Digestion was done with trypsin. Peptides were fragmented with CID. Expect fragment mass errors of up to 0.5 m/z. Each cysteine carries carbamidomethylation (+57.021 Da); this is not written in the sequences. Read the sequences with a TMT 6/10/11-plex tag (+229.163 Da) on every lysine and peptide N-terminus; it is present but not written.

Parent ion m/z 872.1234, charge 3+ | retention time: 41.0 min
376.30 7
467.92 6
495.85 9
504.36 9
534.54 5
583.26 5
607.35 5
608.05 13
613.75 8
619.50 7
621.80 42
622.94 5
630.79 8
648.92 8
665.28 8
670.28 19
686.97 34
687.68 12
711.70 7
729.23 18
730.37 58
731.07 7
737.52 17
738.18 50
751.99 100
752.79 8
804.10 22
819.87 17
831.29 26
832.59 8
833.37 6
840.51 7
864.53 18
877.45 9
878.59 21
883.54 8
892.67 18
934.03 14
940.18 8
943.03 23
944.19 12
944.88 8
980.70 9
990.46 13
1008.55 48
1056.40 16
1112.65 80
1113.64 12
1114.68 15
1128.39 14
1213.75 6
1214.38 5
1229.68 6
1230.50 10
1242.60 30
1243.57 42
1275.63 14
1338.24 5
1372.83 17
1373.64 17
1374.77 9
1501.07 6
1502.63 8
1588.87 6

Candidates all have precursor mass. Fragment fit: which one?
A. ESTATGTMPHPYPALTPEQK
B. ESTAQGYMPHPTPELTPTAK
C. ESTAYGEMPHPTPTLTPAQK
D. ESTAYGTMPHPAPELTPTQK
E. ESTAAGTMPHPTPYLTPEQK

Option A: ESTATGTMPHPYPALTPEQK.

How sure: very high
Peak annotations: y1 (376.30); y2 (504.36); b10²⁺ (621.80); b11²⁺ (670.28); y10²⁺ (686.97); y4 (730.37); b12²⁺ (751.99); y12²⁺ (804.10); y5 (831.29); b7 (877.45); b15-H2O²⁺ (883.54); b15²⁺ (892.67); b16-H2O²⁺ (934.03); b16²⁺ (943.03); b8 (1008.55); b18²⁺ (1056.40); y8 (1112.65); y8 iso1 (1113.64); y19²⁺ (1128.39); b10 (1242.60); y9 (1275.63); y10 (1372.83); y10 iso1 (1373.64); b12 (1502.63); y12-H2O (1588.87)